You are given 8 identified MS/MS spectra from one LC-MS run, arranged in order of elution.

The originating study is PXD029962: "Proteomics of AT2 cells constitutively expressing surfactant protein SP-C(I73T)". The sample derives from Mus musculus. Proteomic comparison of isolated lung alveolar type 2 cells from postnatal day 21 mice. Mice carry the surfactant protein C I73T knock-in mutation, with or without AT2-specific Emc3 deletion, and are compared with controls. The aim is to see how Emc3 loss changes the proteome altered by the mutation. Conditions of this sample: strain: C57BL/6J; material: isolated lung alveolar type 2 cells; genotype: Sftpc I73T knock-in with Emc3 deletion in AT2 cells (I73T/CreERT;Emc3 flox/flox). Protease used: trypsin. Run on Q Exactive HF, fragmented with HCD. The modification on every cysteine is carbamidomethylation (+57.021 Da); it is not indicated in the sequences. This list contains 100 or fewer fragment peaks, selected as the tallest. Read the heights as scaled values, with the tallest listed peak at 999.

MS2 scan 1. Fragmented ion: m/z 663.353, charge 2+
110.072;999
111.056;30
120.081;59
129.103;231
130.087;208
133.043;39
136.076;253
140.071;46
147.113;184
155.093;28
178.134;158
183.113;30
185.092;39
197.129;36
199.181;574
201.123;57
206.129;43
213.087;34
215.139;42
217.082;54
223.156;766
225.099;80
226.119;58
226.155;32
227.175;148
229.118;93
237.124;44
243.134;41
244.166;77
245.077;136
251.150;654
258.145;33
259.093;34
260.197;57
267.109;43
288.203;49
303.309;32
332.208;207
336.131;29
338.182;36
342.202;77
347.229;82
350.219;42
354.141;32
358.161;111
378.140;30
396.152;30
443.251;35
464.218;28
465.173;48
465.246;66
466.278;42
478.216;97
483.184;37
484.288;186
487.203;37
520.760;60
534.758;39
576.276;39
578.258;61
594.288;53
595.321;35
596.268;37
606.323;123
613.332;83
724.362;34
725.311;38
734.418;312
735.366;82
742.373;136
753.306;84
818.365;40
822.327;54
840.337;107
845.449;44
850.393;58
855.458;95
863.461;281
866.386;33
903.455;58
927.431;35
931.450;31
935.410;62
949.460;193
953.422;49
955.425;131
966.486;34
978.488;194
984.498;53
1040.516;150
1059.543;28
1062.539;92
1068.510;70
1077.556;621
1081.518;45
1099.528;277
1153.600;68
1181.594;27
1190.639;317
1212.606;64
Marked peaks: y1 (147.11); y2 (260.20); y3 (347.23); y4 (484.29); y5 (613.33); y6 (742.37); y7 (855.46); y8 (984.50); y9 (1099.53); y10 (1212.61); b2 (227.18); b3 (342.20); y1-H2O (129.10); y1-NH3 (130.09); y4-H2O (466.28); y5-H2O (595.32); y6-H2O (724.36); y8-H2O (966.49); y9-H2O (1081.52); a2 (199.18); int(EHS-H2O) (336.13); int(HSI) (338.18); int(EHS) (354.14); int(LDE) (358.16); int(EEH-H2O) (378.14); int(EEH) (396.15); int(EEHS) (483.18); int(DEIE) (487.20); immonium H (110.07)
Proposed peptide: ILDEIEEHSIK (confident, 99%)
Formula: C58H96N14O21
From protein: Septin-2 (Septin2, P42208)
Order not shown by the fragments: none

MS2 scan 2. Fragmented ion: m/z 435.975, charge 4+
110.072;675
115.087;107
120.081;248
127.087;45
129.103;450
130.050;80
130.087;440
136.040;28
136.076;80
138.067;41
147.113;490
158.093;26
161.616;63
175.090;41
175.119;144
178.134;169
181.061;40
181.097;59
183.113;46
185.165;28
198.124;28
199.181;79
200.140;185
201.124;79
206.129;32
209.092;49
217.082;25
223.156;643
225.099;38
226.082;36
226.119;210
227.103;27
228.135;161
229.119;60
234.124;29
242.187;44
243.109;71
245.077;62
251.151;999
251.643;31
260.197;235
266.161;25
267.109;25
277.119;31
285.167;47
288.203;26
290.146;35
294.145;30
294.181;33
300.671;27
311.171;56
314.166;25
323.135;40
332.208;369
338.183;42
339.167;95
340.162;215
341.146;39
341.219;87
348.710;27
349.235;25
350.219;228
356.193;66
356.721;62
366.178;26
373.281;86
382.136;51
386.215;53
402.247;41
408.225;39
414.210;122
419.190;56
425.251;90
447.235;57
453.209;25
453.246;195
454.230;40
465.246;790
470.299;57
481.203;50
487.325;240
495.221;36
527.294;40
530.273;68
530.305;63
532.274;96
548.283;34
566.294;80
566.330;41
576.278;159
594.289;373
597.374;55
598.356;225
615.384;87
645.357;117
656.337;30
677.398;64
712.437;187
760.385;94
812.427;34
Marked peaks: y1 (147.11); y7 (812.43); b2 (285.17); b3 (414.21); b4 (527.29); b5 (656.34); y1-H2O (129.10); y1-NH3 (130.09); y2-H2O (266.16); y3-NH3 (338.18); a3 (386.22); immonium H (110.07)
Proposed peptide: RQELEAMASELQAHK (probable, 90%)
Formula: C72H121N23O25S
From protein: Periplakin (Ppl, Q9R269)
Order not shown by the fragments: R1-Q2, A6-A8, S9-H14
Another precursor seems to contribute: HLVDEPQNLIK [z=3] - b2 (251.15); y2 (260.20); b3 (350.22); y3 (373.28); b4 (465.25); y4 (487.33); b5 (594.29); y5 (615.38); y6 (712.44)

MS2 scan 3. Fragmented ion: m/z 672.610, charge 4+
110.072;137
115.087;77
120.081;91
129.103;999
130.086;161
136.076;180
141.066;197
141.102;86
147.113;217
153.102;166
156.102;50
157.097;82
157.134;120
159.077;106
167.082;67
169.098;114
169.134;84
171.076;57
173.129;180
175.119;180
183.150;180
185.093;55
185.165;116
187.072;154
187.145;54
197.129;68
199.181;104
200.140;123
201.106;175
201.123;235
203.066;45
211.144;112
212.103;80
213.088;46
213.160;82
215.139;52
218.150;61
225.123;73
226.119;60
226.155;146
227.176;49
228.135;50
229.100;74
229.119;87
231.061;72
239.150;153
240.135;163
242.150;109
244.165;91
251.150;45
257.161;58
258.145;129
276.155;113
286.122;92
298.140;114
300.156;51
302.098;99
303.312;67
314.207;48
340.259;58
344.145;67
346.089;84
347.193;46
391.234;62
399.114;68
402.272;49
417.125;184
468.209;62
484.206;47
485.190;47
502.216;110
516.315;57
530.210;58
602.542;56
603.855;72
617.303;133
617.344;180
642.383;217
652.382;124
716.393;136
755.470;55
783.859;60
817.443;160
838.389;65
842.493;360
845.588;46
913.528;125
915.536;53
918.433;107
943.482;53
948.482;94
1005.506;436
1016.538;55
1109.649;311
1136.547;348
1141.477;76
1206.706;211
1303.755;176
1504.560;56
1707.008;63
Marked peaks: y1 (175.12); y5 (617.34); y7 (842.49); y8 (913.53); y10 (1109.65); y11 (1206.71); y11(2+) (603.86); y12 (1303.76); y12(2+) (652.38); b2 (187.07); b3 (302.10); b4 (417.13); b5 (530.21); b4-H2O (399.11); a2 (159.08); a5 (502.22); int(PAE) (298.14); int(DDI) (344.15); int(DDD) (346.09); int(PPPV) (391.23)
Proposed peptide: ADDDIIQKPAETSPPPVAPKPMTLR (probable, 90%)
Formula: C118H195N31O38S
From protein: Cordon-bleu protein-like 1 (Cobll1, Q3UMF0)
Order not shown by the fragments: A1-D2, I6-S13, P16-V17, P19-K20, P21-L24

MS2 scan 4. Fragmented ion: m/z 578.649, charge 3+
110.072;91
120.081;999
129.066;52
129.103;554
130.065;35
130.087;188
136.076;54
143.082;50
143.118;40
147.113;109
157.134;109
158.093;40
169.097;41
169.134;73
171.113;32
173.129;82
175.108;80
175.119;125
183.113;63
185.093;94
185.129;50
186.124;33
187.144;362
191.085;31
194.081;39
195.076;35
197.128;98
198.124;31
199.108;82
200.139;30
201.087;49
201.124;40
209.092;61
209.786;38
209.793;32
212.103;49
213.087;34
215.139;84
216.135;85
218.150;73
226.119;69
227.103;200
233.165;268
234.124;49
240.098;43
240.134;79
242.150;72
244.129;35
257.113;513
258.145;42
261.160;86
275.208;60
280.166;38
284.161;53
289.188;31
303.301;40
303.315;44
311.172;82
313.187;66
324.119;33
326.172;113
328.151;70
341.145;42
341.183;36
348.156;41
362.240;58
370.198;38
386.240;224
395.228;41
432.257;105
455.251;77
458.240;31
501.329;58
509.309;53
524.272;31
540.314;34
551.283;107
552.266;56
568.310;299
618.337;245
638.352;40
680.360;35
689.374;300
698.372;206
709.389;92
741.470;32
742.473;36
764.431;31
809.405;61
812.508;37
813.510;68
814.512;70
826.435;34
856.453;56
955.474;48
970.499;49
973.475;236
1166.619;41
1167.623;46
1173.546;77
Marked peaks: y1 (147.11); y2 (275.21); y3 (362.24); y4 (509.31); y5 (638.35); y6 (709.39); y7 (856.45); y8 (970.50); y10 (1166.62); b5 (568.31); b7 (764.43); y1-H2O (129.10); y1-NH3 (130.09); b2-NH3 (226.12); b5-NH3 (551.28); a5 (540.31); int(PVN) (311.17); int(PEV) (326.17); int(NPE) (341.15); int(FAE) (348.16); int(PVNF) (458.24); immonium F (120.08); y10 13C (1167.62)
Proposed peptide: KNPEVPVNFAEFSKK (confident, 99%)
Formula: C80H124N20O23
From protein: High mobility group protein B3 (Hmgb3, O54879)
Order not shown by the fragments: K1-V5, P6-V7

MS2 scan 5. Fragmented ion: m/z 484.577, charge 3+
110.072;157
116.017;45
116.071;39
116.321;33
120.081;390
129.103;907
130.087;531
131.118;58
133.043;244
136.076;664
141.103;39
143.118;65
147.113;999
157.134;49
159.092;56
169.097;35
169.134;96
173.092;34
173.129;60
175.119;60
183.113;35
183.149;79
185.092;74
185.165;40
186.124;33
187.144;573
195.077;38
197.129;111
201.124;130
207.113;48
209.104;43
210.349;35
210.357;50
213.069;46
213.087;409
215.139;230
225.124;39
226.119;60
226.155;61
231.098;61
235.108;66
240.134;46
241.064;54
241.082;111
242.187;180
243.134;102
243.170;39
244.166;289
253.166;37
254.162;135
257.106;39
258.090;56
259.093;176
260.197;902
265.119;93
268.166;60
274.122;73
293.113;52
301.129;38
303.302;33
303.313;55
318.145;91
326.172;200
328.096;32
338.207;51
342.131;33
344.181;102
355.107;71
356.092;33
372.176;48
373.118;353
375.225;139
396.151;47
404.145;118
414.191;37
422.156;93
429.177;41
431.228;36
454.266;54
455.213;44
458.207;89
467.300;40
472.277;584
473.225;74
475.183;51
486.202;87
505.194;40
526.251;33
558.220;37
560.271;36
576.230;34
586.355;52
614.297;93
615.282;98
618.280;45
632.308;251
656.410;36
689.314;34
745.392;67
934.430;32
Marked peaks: y1 (147.11); y2 (260.20); y3 (375.23); y4 (472.28); y5 (632.31); y6 (745.39); b2 (215.14); b3 (344.18); b4 (473.23); y1-H2O (129.10); y1-NH3 (130.09); y2-H2O (242.19); y2-NH3 (243.17); y4-H2O (454.27); y5-H2O (614.30); y5-NH3 (615.28); b2-H2O (197.13); b3-H2O (326.17); b4-H2O (455.21); b5-H2O (618.28); b6-H2O (689.31); a2 (187.14); int(PD-CO) (185.09); int(YA-CO) (207.11); int(PD) (213.09); int(IE-H2O) (225.12); int(EE-CO) (231.10); int(YA) (235.11); int(EE-H2O) (241.08); int(IE) (243.13); int(CP) (258.09); int(EE) (259.09); int(EY-CO) (265.12); int(IC) (274.12); int(EY) (293.11); int(IEE) (372.18); int(CPD) (373.12); int(EEY-H2O) (404.15); int(EEY) (422.16); int(ICPD) (486.20); immonium C(cam) (133.04); immonium Y (136.08)
Proposed peptide: TIEEYAICPDLK (confident, 99%)
Formula: C64H102N14O22S
From protein: Phosphoglucomutase-1 (Pgm1, Q9D0F9)
Order not shown by the fragments: T1-I2, Y5-A6

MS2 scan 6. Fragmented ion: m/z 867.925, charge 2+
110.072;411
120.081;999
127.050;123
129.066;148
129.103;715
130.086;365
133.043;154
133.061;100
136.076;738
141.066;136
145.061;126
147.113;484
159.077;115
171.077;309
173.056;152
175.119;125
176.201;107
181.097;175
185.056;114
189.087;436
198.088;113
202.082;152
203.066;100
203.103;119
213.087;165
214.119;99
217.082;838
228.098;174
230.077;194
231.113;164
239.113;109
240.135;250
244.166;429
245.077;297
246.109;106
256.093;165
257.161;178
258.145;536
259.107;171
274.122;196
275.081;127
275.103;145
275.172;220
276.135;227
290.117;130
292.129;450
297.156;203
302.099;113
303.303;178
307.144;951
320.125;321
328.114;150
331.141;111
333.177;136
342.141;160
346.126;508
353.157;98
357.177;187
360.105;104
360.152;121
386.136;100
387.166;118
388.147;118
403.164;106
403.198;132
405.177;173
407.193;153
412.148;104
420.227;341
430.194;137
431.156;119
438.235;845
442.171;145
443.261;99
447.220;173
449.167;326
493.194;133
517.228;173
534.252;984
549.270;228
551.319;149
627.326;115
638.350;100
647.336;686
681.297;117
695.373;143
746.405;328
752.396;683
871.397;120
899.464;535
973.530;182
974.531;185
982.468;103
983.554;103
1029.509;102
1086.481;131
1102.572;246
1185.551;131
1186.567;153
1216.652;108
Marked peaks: y1 (147.11); y3 (333.18); y4 (447.22); y5 (534.25); y6 (647.34); y7 (746.41); y9 (973.53); y10 (1102.57); b2 (145.06); b3 (246.11); b4 (360.15); y1-H2O (129.10); y1-NH3 (130.09); y2-H2O (258.15); y4-NH3 (430.19); y5-NH3 (517.23); b2-H2O (127.05); b3-H2O (228.10); b4-H2O (342.14); int(LEN) (357.18); int(SNGE) (388.15); int(CLE) (403.16); immonium C(cam) (133.04); y9 13C (974.53)
Proposed peptide: SGTNCLENLVISNGEK (confident, 99%)
Formula: C70H119N21O28S
From protein: Brefeldin A-inhibited guanine nucleotide-exchange protein 2 (Arfgef2, A2A5R2)
Order not shown by the fragments: S1-G2, C5-L6, N8-L9, G14-E15

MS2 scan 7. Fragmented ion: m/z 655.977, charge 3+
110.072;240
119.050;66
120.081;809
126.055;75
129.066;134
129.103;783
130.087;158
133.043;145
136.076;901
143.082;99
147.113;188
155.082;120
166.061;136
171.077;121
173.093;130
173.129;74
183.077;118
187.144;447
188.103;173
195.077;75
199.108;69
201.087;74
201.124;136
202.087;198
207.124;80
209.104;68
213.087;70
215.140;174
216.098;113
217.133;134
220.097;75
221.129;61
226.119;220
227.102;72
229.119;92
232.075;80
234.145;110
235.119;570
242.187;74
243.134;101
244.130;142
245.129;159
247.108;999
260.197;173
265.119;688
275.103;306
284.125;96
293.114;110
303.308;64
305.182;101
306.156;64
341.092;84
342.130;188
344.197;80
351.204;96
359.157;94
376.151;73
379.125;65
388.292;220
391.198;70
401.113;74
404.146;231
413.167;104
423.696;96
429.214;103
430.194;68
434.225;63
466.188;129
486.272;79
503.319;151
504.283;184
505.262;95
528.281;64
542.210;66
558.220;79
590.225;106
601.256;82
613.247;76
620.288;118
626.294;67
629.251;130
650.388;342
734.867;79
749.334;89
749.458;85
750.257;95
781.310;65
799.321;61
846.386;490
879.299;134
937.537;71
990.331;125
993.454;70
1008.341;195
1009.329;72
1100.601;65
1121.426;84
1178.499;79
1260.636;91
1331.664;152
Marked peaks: y1 (147.11); y2 (234.15); y3 (305.18); y4 (434.23); y5 (505.26); y6 (620.29); y7 (749.33); y8 (846.39); y8(2+) (423.70); y9 (993.45); b2 (216.10); y1-H2O (129.10); y1-NH3 (130.09); y4-NH3(2+) (209.10); y5-H2O(2+) (244.13); b6-H2O (626.29); a2 (188.10); immonium F (120.08)
Proposed peptide: NTPSPFVETFPEDAEASK (confident, 99%)
Formula: C87H128N20O32
From protein: Glutamate--cysteine ligase catalytic subunit (Gclc, P97494)
Order not shown by the fragments: N1-T2, P3-T9
Another precursor seems to contribute: EYEATLEECCAKDDPHACYSTVFDKLK [z=5] - y2 (260.20); b2 (293.11); y3 (388.29); y4 (503.32); y5 (650.39); y6 (749.46); y8 (937.54); y9 (1100.60); y10 (1260.64); y11 (1331.66)

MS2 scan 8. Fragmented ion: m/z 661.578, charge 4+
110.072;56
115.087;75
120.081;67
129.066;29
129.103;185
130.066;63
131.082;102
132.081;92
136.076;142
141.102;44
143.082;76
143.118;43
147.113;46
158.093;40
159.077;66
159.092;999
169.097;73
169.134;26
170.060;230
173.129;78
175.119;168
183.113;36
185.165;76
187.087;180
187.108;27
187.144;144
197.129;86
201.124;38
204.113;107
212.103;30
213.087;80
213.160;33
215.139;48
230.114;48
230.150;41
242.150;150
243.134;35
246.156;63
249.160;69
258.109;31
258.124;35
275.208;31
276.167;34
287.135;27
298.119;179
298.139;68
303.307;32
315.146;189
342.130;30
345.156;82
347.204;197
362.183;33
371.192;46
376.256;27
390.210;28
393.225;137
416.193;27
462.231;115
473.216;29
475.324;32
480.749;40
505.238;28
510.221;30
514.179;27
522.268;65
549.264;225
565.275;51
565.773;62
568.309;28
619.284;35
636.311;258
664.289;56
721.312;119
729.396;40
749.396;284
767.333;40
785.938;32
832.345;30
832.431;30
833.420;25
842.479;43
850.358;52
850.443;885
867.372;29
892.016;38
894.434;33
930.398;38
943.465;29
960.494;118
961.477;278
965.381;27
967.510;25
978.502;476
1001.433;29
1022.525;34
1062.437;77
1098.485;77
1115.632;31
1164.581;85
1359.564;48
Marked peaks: y1 (175.12); y2 (276.17); y3 (347.20); y4 (462.23); y5 (549.26); y6 (664.29); y7 (721.31); y8 (850.36); y9 (965.38); y10 (1062.44); y13 (1359.56); b2 (143.08); b3 (242.15); y1-NH3 (158.09); y8-H2O (832.35); a2 (115.09); immonium H (110.07)
Proposed peptide: AAVLQELATHLHPAEPDEGDSDATR (probable, 90%)
Formula: C111H175N33O42
From protein: LRAT domain containing 1 (Lratd2, D3YXJ5)
Order not shown by the fragments: L4-H12, P13-E15